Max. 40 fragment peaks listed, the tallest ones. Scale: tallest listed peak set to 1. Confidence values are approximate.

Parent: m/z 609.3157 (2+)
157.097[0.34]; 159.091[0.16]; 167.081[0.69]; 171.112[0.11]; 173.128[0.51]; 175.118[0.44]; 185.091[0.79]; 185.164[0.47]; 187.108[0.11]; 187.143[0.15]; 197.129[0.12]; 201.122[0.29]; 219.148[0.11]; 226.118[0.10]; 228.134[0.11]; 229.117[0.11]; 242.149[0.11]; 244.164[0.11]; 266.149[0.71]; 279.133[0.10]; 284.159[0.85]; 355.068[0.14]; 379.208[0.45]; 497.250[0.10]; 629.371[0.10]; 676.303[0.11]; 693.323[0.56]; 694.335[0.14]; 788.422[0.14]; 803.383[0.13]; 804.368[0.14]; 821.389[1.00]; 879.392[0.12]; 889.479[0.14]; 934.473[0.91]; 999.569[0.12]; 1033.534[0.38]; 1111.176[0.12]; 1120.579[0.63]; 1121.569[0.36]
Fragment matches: 157.10 a2; 167.08 b2-H2O; 175.12 y1; 185.09 b2; 187.11 int(SV); 242.15 int(IQ); 266.15 b3-H2O; 284.16 b3; 379.21 y3; 676.30 y6-NH3; 693.32 y6; 803.38 y7-H2O; 804.37 y7-NH3; 821.39 y7; 934.47 y8; 1033.53 y9; 1120.58 y10
Possible peptides:
#1 PSVIQNAEGFR (firm)
PTMs: none
Calculated mass: 1216.6200 Da
Share of listed intensity explained: 68%
Bonds covered: 7 of 10
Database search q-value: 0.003
Measured neutral mass: 1216.617 Da
Stretches of unproven order: N6-E8, G9-F10

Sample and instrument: Proteins were proteolysed with trypsin. The instrument in this experiment was Q Exactive.